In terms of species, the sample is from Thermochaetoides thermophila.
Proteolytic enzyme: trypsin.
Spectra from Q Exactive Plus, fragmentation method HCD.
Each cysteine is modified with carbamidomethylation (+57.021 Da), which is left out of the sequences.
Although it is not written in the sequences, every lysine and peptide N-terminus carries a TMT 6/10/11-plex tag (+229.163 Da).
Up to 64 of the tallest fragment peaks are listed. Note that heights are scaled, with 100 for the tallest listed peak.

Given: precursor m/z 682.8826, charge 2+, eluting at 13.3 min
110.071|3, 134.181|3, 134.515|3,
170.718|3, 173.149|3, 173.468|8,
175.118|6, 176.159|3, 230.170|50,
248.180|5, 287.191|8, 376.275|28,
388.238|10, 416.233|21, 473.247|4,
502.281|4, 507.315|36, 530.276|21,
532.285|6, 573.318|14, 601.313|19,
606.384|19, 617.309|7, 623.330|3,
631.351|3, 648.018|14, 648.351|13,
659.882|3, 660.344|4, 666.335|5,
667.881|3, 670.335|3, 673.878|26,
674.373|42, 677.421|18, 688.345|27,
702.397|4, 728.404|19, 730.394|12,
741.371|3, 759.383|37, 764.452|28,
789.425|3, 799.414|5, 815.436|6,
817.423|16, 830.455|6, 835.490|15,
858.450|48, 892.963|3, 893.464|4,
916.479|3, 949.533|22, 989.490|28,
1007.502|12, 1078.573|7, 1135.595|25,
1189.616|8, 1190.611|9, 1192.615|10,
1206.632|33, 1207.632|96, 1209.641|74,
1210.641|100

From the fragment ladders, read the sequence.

The precursor at m/z 682.8826 with charge 2+ has a neutral mass of 1363.751 Da.

y ladder, read from the C-terminal end, beginning with water plus a proton (19.018):
y1 376.275: +357.257 = K(+229.16)
y2 507.315: +131.040 = M
y3 606.384: +99.069 = V
y4 677.421: +71.037 = A
y5 764.452: +87.031 = S
y6 835.490: +71.038 = A
y7 949.533: +114.043 = N
y8 1078.573: +129.040 = E
The gap from the last y ion to the whole peptide (MH+) is 286.18, which corresponds to G with the terminal +229.16

For the b series, read from the N-terminus and start from a proton (1.007):
b1 287.191: +286.184 = G with the terminal +229.16
b2 416.233: +129.042 = E
b3 530.276: +114.043 = N
b4 601.313: +71.037 = A
b5 688.345: +87.032 = S
b6 759.383: +71.038 = A
b7 858.450: +99.067 = V
b8 989.490: +131.040 = M
Subtract the last b ion from the whole peptide (MH+, less water): 357.26 = K(+229.16)

This spectrum was matched to GENASAVMK, which has a computed mass of 1363.754 Da.

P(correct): 0.99
Annotation: 376.275 is y1, 507.315 is y2, 606.384 is y3, 677.421 is y4, 764.452 is y5, 835.490 is y6, 949.533 is y7, 1078.573 is y8, 287.191 is b1, 416.233 is b2, 530.276 is b3, 601.313 is b4, 688.345 is b5, 759.383 is b6, 858.450 is b7, 989.490 is b8, 670.335 is b5-18, 741.371 is b6-18, 388.238 is a2, 502.281 is a3, 573.318 is a4, 830.455 is a7, 673.878 is precursor-18^2, 674.373 is precursor-17^2, 230.170 is cleaved tag
Further peaks fit a co-eluting peptide: DQSGLSPTNTSPVTAQGR [z=3] - 175.118 is y1, 532.285 is y5, 617.309 is b4, 631.351 is y6, 728.404 is y7, 730.394 is b5, 815.436 is y8, 817.423 is b6, 916.479 is y9